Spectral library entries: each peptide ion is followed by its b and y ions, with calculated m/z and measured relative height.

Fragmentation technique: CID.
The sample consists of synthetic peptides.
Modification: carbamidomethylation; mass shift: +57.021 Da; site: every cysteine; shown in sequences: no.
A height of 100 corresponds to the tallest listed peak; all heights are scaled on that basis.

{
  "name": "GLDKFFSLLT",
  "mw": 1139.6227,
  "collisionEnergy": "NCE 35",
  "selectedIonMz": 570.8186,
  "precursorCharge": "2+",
  "msms": [
  {"mz": 233.1496, "intensity": 7, "ion": "y2"},
  {"mz": 414.2347, "intensity": 6, "ion": "b4"},
  {"mz": 433.2657, "intensity": 10, "ion": "y4"},
  {"mz": 454.7475, "intensity": 12, "ion": "b8++"},
  {"mz": 511.2895, "intensity": 100, "ion": "b9++"},
  {"mz": 542.3079, "intensity": 10, "ion": "y9++"},
  {"mz": 708.3715, "intensity": 20, "ion": "b6"},
  {"mz": 727.4025, "intensity": 1, "ion": "y6"},
  {"mz": 795.4036, "intensity": 4, "ion": "b7"},
  {"mz": 908.4876, "intensity": 36, "ion": "b8"},
  {"mz": 970.5244, "intensity": 4, "ion": "y8"},
  {"mz": 1021.5717, "intensity": 14, "ion": "b9"}
]
}

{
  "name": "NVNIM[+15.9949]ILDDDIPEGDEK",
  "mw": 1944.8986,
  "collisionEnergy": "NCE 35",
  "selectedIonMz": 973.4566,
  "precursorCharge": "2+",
  "msms": [
  {"mz": 328.1616, "intensity": 1, "ion": "b3"},
  {"mz": 441.2456, "intensity": 3, "ion": "b4"},
  {"mz": 448.2038, "intensity": 3, "ion": "y4"},
  {"mz": 588.2810, "intensity": 2, "ion": "b5"},
  {"mz": 674.2991, "intensity": 100, "ion": "y6"},
  {"mz": 701.3651, "intensity": 6, "ion": "b6"},
  {"mz": 787.3832, "intensity": 6, "ion": "y7"},
  {"mz": 809.8795, "intensity": 2, "ion": "y14++"},
  {"mz": 814.4492, "intensity": 7, "ion": "b7"},
  {"mz": 866.9009, "intensity": 4, "ion": "y15++"},
  {"mz": 902.4102, "intensity": 4, "ion": "y8"},
  {"mz": 929.4761, "intensity": 5, "ion": "b8"},
  {"mz": 1017.4371, "intensity": 6, "ion": "y9"},
  {"mz": 1044.5031, "intensity": 3, "ion": "b9"},
  {"mz": 1132.4641, "intensity": 13, "ion": "y10"},
  {"mz": 1159.5299, "intensity": 7, "ion": "b10"},
  {"mz": 1245.5481, "intensity": 14, "ion": "y11"},
  {"mz": 1272.6140, "intensity": 53, "ion": "b11"},
  {"mz": 1358.6322, "intensity": 7, "ion": "y12"},
  {"mz": 1498.7094, "intensity": 1, "ion": "b13"},
  {"mz": 1505.6676, "intensity": 9, "ion": "y13"},
  {"mz": 1618.7516, "intensity": 2, "ion": "y14"},
  {"mz": 1670.7578, "intensity": 2, "ion": "b15"}
]
}

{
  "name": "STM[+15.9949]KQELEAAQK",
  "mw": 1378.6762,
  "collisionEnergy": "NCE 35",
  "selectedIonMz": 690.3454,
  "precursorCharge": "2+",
  "msms": [
  {"mz": 275.1714, "intensity": 4, "ion": "y2"},
  {"mz": 336.1224, "intensity": 2, "ion": "b3"},
  {"mz": 346.2085, "intensity": 6, "ion": "y3"},
  {"mz": 394.7111, "intensity": 2, "ion": "y7++"},
  {"mz": 417.2456, "intensity": 26, "ion": "y4"},
  {"mz": 464.2173, "intensity": 5, "ion": "b4"},
  {"mz": 482.2262, "intensity": 4, "ion": "b8++"},
  {"mz": 517.7448, "intensity": 4, "ion": "b9++"},
  {"mz": 522.7878, "intensity": 5, "ion": "y9++"},
  {"mz": 546.2882, "intensity": 12, "ion": "y5"},
  {"mz": 553.2634, "intensity": 4, "ion": "b10++"},
  {"mz": 592.2759, "intensity": 6, "ion": "b5"},
  {"mz": 596.3055, "intensity": 21, "ion": "y10++"},
  {"mz": 617.2926, "intensity": 4, "ion": "b11++"},
  {"mz": 646.8294, "intensity": 11, "ion": "y11++"},
  {"mz": 659.3723, "intensity": 100, "ion": "y6"},
  {"mz": 721.3185, "intensity": 5, "ion": "b6"},
  {"mz": 788.4149, "intensity": 19, "ion": "y7"},
  {"mz": 834.4026, "intensity": 5, "ion": "b7"},
  {"mz": 916.4734, "intensity": 26, "ion": "y8"},
  {"mz": 963.4452, "intensity": 10, "ion": "b8"},
  {"mz": 1034.4823, "intensity": 5, "ion": "b9"},
  {"mz": 1044.5684, "intensity": 9, "ion": "y9"},
  {"mz": 1105.5194, "intensity": 6, "ion": "b10"},
  {"mz": 1191.6038, "intensity": 1, "ion": "y10"},
  {"mz": 1233.5780, "intensity": 5, "ion": "b11"}
]
}

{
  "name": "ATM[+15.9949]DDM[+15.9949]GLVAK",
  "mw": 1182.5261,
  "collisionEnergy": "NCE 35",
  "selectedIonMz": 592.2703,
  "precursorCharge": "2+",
  "msms": [
  {"mz": 218.1499, "intensity": 19, "ion": "y2"},
  {"mz": 317.2183, "intensity": 23, "ion": "y3"},
  {"mz": 317.6833, "intensity": 3, "ion": "y6++"},
  {"mz": 320.1275, "intensity": 2, "ion": "b3"},
  {"mz": 430.3024, "intensity": 3, "ion": "y4"},
  {"mz": 435.1544, "intensity": 5, "ion": "b4"},
  {"mz": 487.3239, "intensity": 8, "ion": "y5"},
  {"mz": 506.2279, "intensity": 100, "ion": "y9++"},
  {"mz": 550.1813, "intensity": 7, "ion": "b5"},
  {"mz": 556.7518, "intensity": 21, "ion": "y10++"},
  {"mz": 634.3593, "intensity": 10, "ion": "y6"},
  {"mz": 697.2167, "intensity": 3, "ion": "b6"},
  {"mz": 749.3862, "intensity": 9, "ion": "y7"},
  {"mz": 754.2382, "intensity": 1, "ion": "b7"},
  {"mz": 864.4131, "intensity": 30, "ion": "y8"},
  {"mz": 867.3223, "intensity": 12, "ion": "b8"},
  {"mz": 966.3907, "intensity": 17, "ion": "b9"},
  {"mz": 1011.4485, "intensity": 14, "ion": "y9"},
  {"mz": 1037.4279, "intensity": 8, "ion": "b10"}
]
}

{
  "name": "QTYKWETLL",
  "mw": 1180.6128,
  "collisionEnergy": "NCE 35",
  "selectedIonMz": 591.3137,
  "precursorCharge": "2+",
  "msms": [
  {"mz": 230.1135, "intensity": 7, "ion": "b2"},
  {"mz": 245.1860, "intensity": 25, "ion": "y2"},
  {"mz": 261.1396, "intensity": 7, "ion": "b4++"},
  {"mz": 346.2336, "intensity": 14, "ion": "y3"},
  {"mz": 418.7005, "intensity": 4, "ion": "b6++"},
  {"mz": 469.2243, "intensity": 11, "ion": "b7++"},
  {"mz": 475.2762, "intensity": 14, "ion": "y4"},
  {"mz": 521.2719, "intensity": 7, "ion": "b4"},
  {"mz": 525.7664, "intensity": 100, "ion": "b8++"},
  {"mz": 661.3555, "intensity": 11, "ion": "y5"},
  {"mz": 789.4505, "intensity": 7, "ion": "y6"},
  {"mz": 836.3937, "intensity": 7, "ion": "b6"},
  {"mz": 937.4414, "intensity": 32, "ion": "b7"},
  {"mz": 952.5139, "intensity": 25, "ion": "y7"},
  {"mz": 1050.5255, "intensity": 11, "ion": "b8"}
]
}

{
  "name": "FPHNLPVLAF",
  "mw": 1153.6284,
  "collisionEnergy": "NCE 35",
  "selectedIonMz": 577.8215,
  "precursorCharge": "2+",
  "msms": [
  {"mz": 166.0863, "intensity": 4, "ion": "y1"},
  {"mz": 237.1234, "intensity": 14, "ion": "y2"},
  {"mz": 350.2074, "intensity": 5, "ion": "y3"},
  {"mz": 403.2214, "intensity": 2, "ion": "b7++"},
  {"mz": 459.7634, "intensity": 14, "ion": "b8++"},
  {"mz": 495.2820, "intensity": 100, "ion": "b9++"},
  {"mz": 496.2303, "intensity": 25, "ion": "b4"},
  {"mz": 504.2873, "intensity": 3, "ion": "y9++"},
  {"mz": 546.3286, "intensity": 19, "ion": "y5"},
  {"mz": 609.3143, "intensity": 14, "ion": "b5"},
  {"mz": 805.4355, "intensity": 13, "ion": "b7"},
  {"mz": 918.5196, "intensity": 30, "ion": "b8"},
  {"mz": 989.5567, "intensity": 20, "ion": "b9"}
]
}

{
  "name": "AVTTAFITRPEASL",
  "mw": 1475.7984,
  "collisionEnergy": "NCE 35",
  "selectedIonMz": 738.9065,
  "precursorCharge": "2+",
  "msms": [
  {"mz": 444.2453, "intensity": 4, "ion": "b5"},
  {"mz": 516.2664, "intensity": 76, "ion": "y5"},
  {"mz": 517.2875, "intensity": 13, "ion": "y9++"},
  {"mz": 591.3137, "intensity": 5, "ion": "b6"},
  {"mz": 629.8431, "intensity": 6, "ion": "b12++"},
  {"mz": 653.8537, "intensity": 4, "ion": "y12++"},
  {"mz": 672.3675, "intensity": 25, "ion": "y6"},
  {"mz": 673.3591, "intensity": 17, "ion": "b13++"},
  {"mz": 704.3978, "intensity": 9, "ion": "b7"},
  {"mz": 773.4152, "intensity": 23, "ion": "y7"},
  {"mz": 805.4454, "intensity": 11, "ion": "b8"},
  {"mz": 886.4993, "intensity": 13, "ion": "y8"},
  {"mz": 961.5466, "intensity": 100, "ion": "b9"},
  {"mz": 1033.5676, "intensity": 21, "ion": "y9"},
  {"mz": 1104.6047, "intensity": 2, "ion": "y10"},
  {"mz": 1187.6418, "intensity": 3, "ion": "b11"},
  {"mz": 1205.6525, "intensity": 1, "ion": "y11"},
  {"mz": 1258.6790, "intensity": 6, "ion": "b12"}
]
}

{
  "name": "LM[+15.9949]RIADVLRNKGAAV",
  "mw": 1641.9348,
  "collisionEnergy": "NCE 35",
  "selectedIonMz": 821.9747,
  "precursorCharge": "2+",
  "msms": [
  {"mz": 445.2769, "intensity": 2, "ion": "y5"},
  {"mz": 530.3119, "intensity": 1, "ion": "b4"},
  {"mz": 542.8184, "intensity": 2, "ion": "b9++"},
  {"mz": 559.3198, "intensity": 4, "ion": "y6"},
  {"mz": 599.8399, "intensity": 3, "ion": "b10++"},
  {"mz": 601.3490, "intensity": 2, "ion": "b5"},
  {"mz": 663.8874, "intensity": 18, "ion": "b11++"},
  {"mz": 691.9150, "intensity": 4, "ion": "y13++"},
  {"mz": 692.3981, "intensity": 4, "ion": "b12++"},
  {"mz": 715.4210, "intensity": 2, "ion": "y7"},
  {"mz": 716.3760, "intensity": 53, "ion": "b6"},
  {"mz": 727.9166, "intensity": 4, "ion": "b13++"},
  {"mz": 763.4352, "intensity": 9, "ion": "b14++"},
  {"mz": 765.4327, "intensity": 2, "ion": "y14++"},
  {"mz": 815.4444, "intensity": 1, "ion": "b7"},
  {"mz": 828.5050, "intensity": 4, "ion": "y8"},
  {"mz": 927.5734, "intensity": 100, "ion": "y9"},
  {"mz": 928.5284, "intensity": 34, "ion": "b8"},
  {"mz": 1042.6003, "intensity": 3, "ion": "y10"},
  {"mz": 1084.6295, "intensity": 3, "ion": "b9"},
  {"mz": 1113.6375, "intensity": 3, "ion": "y11"},
  {"mz": 1226.7216, "intensity": 7, "ion": "y12"}
]
}

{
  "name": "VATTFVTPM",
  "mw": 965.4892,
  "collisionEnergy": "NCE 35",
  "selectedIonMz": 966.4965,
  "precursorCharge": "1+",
  "msms": [
  {"mz": 348.1588, "intensity": 9, "ion": "y3"},
  {"mz": 447.2272, "intensity": 6, "ion": "y4"},
  {"mz": 520.2766, "intensity": 29, "ion": "b5"},
  {"mz": 594.2956, "intensity": 3, "ion": "y5"},
  {"mz": 619.3450, "intensity": 43, "ion": "b6"},
  {"mz": 695.3433, "intensity": 6, "ion": "y6"},
  {"mz": 720.3926, "intensity": 100, "ion": "b7"},
  {"mz": 817.4454, "intensity": 9, "ion": "b8"}
]
}